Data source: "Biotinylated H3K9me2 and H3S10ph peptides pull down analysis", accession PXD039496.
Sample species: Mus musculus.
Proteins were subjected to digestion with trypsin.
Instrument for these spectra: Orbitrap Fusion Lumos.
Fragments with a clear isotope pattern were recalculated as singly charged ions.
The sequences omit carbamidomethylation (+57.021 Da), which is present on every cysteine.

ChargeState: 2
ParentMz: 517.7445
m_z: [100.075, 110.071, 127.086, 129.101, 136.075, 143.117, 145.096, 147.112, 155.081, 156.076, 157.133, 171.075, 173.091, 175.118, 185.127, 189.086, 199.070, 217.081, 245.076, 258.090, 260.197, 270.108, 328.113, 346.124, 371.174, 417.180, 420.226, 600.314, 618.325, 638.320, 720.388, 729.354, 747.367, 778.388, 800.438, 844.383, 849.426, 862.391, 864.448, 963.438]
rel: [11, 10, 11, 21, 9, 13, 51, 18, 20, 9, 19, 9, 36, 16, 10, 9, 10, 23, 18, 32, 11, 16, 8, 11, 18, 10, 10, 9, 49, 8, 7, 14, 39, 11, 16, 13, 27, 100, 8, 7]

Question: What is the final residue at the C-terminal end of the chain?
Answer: Lysine, K.

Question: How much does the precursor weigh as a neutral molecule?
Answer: Subtract 1.00728 from the m/z and multiply the result by 2: 1033.474 Da.

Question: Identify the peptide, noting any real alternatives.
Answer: ATDETPCLK [high, 98%]

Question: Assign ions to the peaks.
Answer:
129.101: y1-H2O+
145.096: a2+
147.112: y1+
155.081: b2-H2O+
173.091: b2+
189.086: internal-TD-CO
199.070: internal-TD-H2O
217.081: internal-TD
245.076: internal-DE
258.090: internal-PC
260.197: y2+
270.108: b3-H2O+
328.113: internal-TDE-H2O
346.124: internal-TDE
371.174: internal-PCL
420.226: y3+
600.314: y5-H2O+
618.325: y5+
729.354: y6-H2O+
747.367: y6+
844.383: y7-H2O+
862.391: y7+
963.438: y8+

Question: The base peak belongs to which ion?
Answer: mz=862.391; ion=y7+; description=the last 7 residues (DETPCLK), charge 1+

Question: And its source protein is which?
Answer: DNA ligase 3 (Lig3, P97386), residues 929 to 937.

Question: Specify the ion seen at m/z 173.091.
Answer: The ion b2+ gives the peak at m/z 173.091; it corresponds to the first 2 residues (AT), charge 1+.

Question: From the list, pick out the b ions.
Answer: b2.